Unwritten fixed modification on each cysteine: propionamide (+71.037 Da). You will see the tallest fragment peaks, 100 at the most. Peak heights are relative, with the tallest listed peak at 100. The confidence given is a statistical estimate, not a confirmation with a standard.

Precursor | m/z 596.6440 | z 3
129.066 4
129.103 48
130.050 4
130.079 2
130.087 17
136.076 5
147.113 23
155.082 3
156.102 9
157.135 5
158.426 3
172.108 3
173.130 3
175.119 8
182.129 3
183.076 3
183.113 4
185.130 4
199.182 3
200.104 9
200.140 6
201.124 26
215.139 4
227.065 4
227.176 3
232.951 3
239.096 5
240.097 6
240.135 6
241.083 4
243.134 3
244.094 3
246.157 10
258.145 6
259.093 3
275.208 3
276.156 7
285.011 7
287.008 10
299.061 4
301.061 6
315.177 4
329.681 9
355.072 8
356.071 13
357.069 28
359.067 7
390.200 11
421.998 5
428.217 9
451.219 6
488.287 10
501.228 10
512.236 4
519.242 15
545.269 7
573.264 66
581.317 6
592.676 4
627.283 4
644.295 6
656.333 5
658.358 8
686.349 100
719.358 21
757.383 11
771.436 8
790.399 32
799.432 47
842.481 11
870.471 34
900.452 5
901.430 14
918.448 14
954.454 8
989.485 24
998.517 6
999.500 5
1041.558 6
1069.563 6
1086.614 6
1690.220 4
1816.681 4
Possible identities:
  ASREEILAQAK(+72.02)ENEK, moderate, 75%
Neutral mass: 1786.910 Da
Peak identities:
147.113  y1
276.156  y2
390.200  y3
519.242  y4
719.358  y5
790.399  y6
918.448  y7
989.485  y8
315.177  b3
573.264  b5
686.349  b6
799.432  b7
870.471  b8
998.517  b9
1069.563  b10
129.103  y1-H2O
130.087  y1-NH3
258.145  y2-H2O
501.228  y4-H2O
900.452  y7-H2O
901.430  y7-NH3
451.219  y7-NH3^2
545.269  a5
658.358  a6
771.436  a7
842.481  a8
157.135  LA-CO internal
172.108  AQ-CO internal
185.130  LA internal
199.182  IL-CO internal
200.104  AQ internal
215.139  EI-CO internal
227.176  IL internal
241.083  EE-H2O internal
243.134  EI internal
244.094  EN internal
259.093  EE internal

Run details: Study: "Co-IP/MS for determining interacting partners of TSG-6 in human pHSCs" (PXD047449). The sample was obtained from Homo sapiens. Experimental condition: material: primary hepatic stellate cells; treatment: vehicle (PBS); time: 1 h; extract: anti-His tag co-immunoprecipitation. Digested with trypsin. Precursors were fragmented using HCD; instrument: Orbitrap Fusion.